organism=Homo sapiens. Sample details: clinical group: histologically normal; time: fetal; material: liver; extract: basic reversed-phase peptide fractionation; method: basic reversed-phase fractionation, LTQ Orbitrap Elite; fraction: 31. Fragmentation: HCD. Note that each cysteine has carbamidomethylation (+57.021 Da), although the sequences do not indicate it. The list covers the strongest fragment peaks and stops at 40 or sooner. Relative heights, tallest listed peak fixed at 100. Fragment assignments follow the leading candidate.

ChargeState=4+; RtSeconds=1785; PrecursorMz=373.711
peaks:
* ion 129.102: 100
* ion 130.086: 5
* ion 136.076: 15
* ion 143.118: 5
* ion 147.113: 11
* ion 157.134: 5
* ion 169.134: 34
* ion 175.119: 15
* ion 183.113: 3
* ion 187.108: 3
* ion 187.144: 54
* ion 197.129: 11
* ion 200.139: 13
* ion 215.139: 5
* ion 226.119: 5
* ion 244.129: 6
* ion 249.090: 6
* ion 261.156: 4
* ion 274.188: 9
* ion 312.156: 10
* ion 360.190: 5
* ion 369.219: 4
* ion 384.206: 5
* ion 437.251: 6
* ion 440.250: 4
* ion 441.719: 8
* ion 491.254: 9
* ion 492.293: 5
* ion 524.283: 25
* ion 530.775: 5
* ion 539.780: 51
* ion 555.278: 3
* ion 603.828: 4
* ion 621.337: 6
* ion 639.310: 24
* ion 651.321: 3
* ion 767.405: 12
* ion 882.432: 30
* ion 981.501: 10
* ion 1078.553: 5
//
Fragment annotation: 175.119 y1 +R, 274.188 y2 +V, 437.251 y3 +Y, 524.283 y4 +S, 639.310 y5 +D, 767.405 y6 +K, 384.206 y6++, 882.432 y7 +D, 441.719 y7++, 981.501 y8 +V, 491.254 y8++, 1078.553 y9 +P, 539.780 y9++, 360.190 y9+++, 603.828 y10++ +K, 215.139 b2 +TL, 530.775 y9-H2O++, 197.129 b2-H2O, 187.144 a2, 200.139 internal AK, 244.129 internal DK, 312.156 internal PVD, 440.250 internal KPVD, 555.278 internal PVDKD, 136.076 imm Y
Putative IDs:
1. TLAKPVDKDSYVR 0.99
Explained intensity: 63% | Bonds covered: 11 of 12 | Protein match: APOBEC1 complementation factor (A1CF, Q9NQ94) | Position in protein: 299-311 | Organism: Homo sapiens | Residues whose order the peaks leave open: T1-L2